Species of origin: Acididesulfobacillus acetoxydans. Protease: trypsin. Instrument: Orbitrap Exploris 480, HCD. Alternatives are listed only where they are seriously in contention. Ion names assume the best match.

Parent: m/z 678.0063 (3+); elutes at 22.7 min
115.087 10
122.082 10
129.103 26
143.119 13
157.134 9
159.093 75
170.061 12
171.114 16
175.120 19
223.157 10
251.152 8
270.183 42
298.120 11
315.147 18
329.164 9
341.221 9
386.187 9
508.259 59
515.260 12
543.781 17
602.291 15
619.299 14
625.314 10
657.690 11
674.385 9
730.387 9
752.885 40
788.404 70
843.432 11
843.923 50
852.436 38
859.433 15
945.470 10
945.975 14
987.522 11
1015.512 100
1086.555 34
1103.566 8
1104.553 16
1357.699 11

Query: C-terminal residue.
Arginine, symbol R.

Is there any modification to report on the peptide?
None to report.

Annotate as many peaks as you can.
115.087 = a2; 159.093 = immonium W; 175.120 = y1; 315.147 = WQ internal; 329.164 = b3; 386.187 = AWQ internal; 515.260 = y4; 602.291 = y5; 730.387 = y6; 752.885 = y12 2+; 788.404 = y13 2+; 843.432 = y14-H2O 2+; 843.923 = y14-NH3 2+; 852.436 = y14 2+; 859.433 = y7; 945.470 = y15 2+; 945.975 = y15 2+ 13C; 987.522 = y8; 1357.699 = y11

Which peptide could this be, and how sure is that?
AAWQAFPSWKEKSPQDR
Match confidence: strong, 90%
Probable co-eluting peptide: GIVAPEDVAEVTR [z=2] - 171.114 = b2; 270.183 = b3; 341.221 = b4; 674.385 = y6; 1015.512 = y9; 1086.555 = y10